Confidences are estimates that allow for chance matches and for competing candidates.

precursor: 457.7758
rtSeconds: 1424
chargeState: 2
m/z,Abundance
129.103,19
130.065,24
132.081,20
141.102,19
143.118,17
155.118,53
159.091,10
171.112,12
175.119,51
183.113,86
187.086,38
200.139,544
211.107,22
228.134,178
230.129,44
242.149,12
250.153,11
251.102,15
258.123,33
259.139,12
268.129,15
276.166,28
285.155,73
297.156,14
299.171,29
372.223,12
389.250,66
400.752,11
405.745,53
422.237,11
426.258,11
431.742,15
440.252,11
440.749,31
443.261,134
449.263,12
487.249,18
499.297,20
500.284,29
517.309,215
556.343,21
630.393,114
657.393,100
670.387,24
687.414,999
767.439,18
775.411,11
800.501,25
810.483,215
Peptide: NLGIQLTR (confidence 99%)
Modifications: none
Formula: C39H71N13O12
Monoisotopic mass: 913.5345 Da
Matched intensity: 71%
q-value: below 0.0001
Source protein: Catalase (Amuc_2070, B2UPA8)
Protein positions: 557-564
Stretches of unproven order: none
Fragment ions: 175.119 y1, 276.166 y2, 389.250 y3, 517.309 y4, 630.393 y5, 687.414 y6, 800.501 y7, 400.752 y7^2, 228.134 b2, 285.155 b3, 259.139 y2-NH3, 372.223 y3-NH3, 499.297 y4-H2O, 500.284 y4-NH3, 250.153 y4-H2O^2, 670.387 y6-NH3, 211.107 b2-NH3, 268.129 b3-NH3, 200.139 a2, 449.263 prec-NH3^2, 143.118 internal LG-CO, 171.112 internal LG, 242.149 internal IQ, 299.171 internal GIQ

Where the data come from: In terms of species, the sample is from Akkermansia muciniphila ATCC BAA-835. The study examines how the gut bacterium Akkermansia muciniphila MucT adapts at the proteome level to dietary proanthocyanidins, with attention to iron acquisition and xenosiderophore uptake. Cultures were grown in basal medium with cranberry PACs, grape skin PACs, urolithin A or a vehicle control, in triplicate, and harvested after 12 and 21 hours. Sample details: strain: MucT (ATCC BAA-835); material: cells; medium: basal medium; treatment: vehicle control; time: 21 h. The digest was prepared with trypsin. Setup: Orbitrap Exploris 480, HCD.